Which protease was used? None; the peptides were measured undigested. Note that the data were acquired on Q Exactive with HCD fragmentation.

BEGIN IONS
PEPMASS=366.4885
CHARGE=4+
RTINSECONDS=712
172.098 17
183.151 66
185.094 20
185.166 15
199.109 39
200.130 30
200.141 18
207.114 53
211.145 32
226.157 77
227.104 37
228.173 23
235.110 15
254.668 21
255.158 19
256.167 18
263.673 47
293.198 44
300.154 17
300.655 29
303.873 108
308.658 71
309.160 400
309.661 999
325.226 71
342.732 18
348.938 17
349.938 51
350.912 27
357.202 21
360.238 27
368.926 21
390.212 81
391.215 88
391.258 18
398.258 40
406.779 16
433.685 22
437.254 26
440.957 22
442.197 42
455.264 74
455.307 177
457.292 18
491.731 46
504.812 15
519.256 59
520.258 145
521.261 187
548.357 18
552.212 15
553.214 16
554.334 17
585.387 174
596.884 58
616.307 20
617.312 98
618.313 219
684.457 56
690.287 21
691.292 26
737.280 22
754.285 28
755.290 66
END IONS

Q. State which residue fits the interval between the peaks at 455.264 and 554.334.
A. It works out to 99.070, which fits valine (V) (residue mass 99.068).

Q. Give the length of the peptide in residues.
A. Its length is 14 residues.

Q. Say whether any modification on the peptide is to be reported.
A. No, nothing to report.

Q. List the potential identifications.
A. AAKPSVPKVPKGRK (prob. 0.99)

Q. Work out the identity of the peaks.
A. y3 at 360.24 | y5 at 585.39 | y5^2 at 293.20 | y6 at 684.46 | y6^2 at 342.73 | y7^2 at 406.78 | y8^2 at 455.31 | y8^3 at 303.87 | y10^2 at 548.36 | y11^2 at 596.88 | y11^3 at 398.26 | y12^3 at 440.96 | b5 at 455.26 | b6 at 554.33 | b5-H2O at 437.25